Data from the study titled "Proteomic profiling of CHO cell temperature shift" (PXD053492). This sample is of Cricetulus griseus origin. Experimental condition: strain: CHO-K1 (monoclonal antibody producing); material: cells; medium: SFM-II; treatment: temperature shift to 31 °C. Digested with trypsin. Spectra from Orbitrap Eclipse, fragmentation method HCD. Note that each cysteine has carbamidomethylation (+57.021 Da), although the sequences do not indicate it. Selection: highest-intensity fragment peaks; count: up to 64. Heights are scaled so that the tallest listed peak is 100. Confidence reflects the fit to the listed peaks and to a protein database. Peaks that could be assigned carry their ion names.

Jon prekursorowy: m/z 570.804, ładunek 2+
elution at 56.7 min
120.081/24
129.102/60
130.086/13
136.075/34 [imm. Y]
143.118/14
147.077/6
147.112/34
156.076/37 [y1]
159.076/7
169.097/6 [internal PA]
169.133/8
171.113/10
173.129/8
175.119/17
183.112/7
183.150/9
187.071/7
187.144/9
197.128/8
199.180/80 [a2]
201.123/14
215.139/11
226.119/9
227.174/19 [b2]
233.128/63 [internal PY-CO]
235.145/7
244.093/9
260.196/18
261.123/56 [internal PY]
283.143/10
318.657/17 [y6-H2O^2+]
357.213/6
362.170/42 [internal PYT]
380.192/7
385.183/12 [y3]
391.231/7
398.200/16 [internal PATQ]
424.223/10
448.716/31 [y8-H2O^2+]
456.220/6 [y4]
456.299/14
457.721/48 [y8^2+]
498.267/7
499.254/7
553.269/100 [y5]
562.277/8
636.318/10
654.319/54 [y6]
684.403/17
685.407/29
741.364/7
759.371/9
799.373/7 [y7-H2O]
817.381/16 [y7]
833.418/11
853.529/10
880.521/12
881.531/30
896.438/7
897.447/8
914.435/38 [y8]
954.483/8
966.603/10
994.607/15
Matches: {"IIPYTPATQH": "99%"}
Modifications: none
Calculated mass: 1139.5975 Da
Matched intensity: 55%
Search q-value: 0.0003
Precursor neutral mass: 1139.593 Da